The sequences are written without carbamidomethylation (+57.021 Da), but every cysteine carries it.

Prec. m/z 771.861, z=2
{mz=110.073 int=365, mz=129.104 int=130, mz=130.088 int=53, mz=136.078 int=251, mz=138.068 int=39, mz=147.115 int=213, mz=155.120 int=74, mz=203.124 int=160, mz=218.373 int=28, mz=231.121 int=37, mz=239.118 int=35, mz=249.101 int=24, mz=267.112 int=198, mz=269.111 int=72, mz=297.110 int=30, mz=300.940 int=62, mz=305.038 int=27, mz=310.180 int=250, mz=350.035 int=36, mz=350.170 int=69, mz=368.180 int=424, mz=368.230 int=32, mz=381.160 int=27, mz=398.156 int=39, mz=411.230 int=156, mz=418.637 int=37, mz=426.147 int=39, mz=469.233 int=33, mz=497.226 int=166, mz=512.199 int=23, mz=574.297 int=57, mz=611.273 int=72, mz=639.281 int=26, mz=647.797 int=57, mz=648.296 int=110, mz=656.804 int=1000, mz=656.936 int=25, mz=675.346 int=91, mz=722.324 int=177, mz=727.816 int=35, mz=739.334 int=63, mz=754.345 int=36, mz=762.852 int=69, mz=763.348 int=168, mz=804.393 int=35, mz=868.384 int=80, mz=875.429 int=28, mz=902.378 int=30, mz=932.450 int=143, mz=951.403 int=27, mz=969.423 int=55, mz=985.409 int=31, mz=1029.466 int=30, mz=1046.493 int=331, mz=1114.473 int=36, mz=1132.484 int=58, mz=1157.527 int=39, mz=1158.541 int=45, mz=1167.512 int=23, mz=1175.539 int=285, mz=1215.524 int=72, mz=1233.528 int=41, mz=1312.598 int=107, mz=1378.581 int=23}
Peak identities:
| m/z | ion |
|---|---|
| 147.115 | y1+ |
| 310.180 | y2+ |
| 411.230 | y3+ |
| 574.297 | y4+ |
| 675.346 | y5+ |
| 804.393 | y6+ |
| 875.429 | y7+ |
| 932.450 | y8+ |
| 1046.493 | y9+ |
| 1175.539 | y10+ |
| 1312.598 | y11+ |
| 656.804 | y11++ |
| 722.324 | y12++ |
| 231.121 | b2+ |
| 368.180 | b3+ |
| 497.226 | b4+ |
| 611.273 | b5+ |
| 739.334 | b7+ |
| 969.423 | b9+ |
| 1132.484 | b10+ |
| 1233.528 | b11+ |
| 129.104 | y1-H2O+ |
| 130.088 | y1-NH3+ |
| 1029.466 | y9-NH3+ |
| 1157.527 | y10-H2O+ |
| 647.797 | y11-H2O++ |
| 648.296 | y11-NH3++ |
| 350.170 | b3-H2O+ |
| 1114.473 | b10-H2O+ |
| 1215.524 | b11-H2O+ |
| 203.124 | a2+ |
| 469.233 | a4+ |
| 762.852 | prec-H2O++ |
| 763.348 | prec-NH3++ |
| 239.118 | internal HE-CO |
| 249.101 | internal HE-H2O |
| 267.112 | internal HE |
| 269.111 | internal MH |
| 381.160 | internal HEN |
| 398.156 | internal MHE |
| 512.199 | internal MHEN |
| 110.073 | immonium H |
| 136.078 | immonium Y |
Putative IDs: {"VMHENGAETYTYK": 0.99}
Mods: none
Molecular formula: C67H99N17O23S
Intensity explained: 88%
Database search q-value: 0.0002
Source protein: Dihydrolipoyl dehydrogenase (lpdA, A0A1D2LH46)
Residues: 129-141
Organism: Brochothrix thermosphacta
Neutral mass: 1541.707 Da
Residues the ladder does not order: none

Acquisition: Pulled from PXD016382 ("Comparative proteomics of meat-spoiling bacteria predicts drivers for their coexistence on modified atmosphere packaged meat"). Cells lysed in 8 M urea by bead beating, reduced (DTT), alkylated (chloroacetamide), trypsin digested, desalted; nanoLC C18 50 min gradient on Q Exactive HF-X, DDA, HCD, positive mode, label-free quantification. Sample details: material: bacterial cells; medium: meat simulation medium; time: exponential growth phase. Proteins were proteolysed with trypsin. Precursors were fragmented using HCD; instrument: Q Exactive HF-X.